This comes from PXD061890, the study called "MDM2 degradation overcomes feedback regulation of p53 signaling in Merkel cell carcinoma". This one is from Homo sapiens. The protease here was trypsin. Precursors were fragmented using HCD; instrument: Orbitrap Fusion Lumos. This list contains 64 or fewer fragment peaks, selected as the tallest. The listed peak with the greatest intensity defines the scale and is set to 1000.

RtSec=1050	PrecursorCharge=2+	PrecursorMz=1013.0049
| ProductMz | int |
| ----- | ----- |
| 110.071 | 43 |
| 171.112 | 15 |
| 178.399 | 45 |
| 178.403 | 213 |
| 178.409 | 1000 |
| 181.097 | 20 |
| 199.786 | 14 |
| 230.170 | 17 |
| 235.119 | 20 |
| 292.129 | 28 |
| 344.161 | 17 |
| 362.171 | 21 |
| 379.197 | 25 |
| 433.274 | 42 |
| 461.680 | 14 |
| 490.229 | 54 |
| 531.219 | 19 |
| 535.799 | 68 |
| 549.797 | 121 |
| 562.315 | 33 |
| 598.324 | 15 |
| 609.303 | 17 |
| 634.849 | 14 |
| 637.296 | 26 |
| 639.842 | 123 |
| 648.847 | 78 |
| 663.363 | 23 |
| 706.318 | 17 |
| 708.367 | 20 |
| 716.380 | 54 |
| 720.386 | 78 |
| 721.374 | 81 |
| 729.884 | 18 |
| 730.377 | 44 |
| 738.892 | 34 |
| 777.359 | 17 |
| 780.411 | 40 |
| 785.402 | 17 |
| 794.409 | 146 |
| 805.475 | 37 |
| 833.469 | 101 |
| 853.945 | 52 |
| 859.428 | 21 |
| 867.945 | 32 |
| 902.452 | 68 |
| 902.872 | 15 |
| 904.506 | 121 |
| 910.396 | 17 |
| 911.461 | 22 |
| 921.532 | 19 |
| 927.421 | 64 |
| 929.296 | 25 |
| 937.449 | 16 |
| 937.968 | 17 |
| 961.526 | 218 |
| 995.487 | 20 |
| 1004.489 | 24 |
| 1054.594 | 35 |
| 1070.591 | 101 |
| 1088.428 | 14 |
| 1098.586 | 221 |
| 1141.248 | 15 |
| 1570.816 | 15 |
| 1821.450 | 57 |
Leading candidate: [TMTpro]-QETGIAGHPTYQFSAN, probability 0.99
Modifications: a TMTpro tag on the N-terminus
Chemical formula: C83[13C]7H134N22[15N]2O29
Precursor error: +1.4 ppm
Explained intensity: 52%
From protein: Dual specificity tyrosine-phosphorylation-regulated kinase 1A (DYRK1A, Q13627)
Residues: 710-725
Taxon: Homo sapiens
Specificity: one end was not made by the enzyme
Order taken from the database: A15-N16
Identified fragments: imm(H) = 110.071; internal-GI = 171.112; internal-HP = 235.119; internal-YQ = 292.129; internal-PTY-18 = 344.161; internal-PTY = 362.171; b1 = 433.274; internal-PTYQ = 490.229; b8^2 = 549.797; b2 = 562.315; b9^2 = 598.324; internal-PTYQF = 637.296; b10-18^2 = 639.842; b10^2 = 648.847; b3 = 663.363; b4 = 720.386; b11-18^2 = 721.374; b11^2 = 730.377; b12-18^2 = 785.402; b12^2 = 794.409; a5 = 805.475; b5 = 833.469; b13-17^2 = 859.428; b13^2 = 867.945; b14-18^2 = 902.452; b6 = 904.506; y8-17 = 910.396; b14^2 = 911.461; y8 = 927.421; b15-18^2 = 937.968; b7 = 961.526; parent-17^2 = 1004.489; a8 = 1070.591; b8 = 1098.586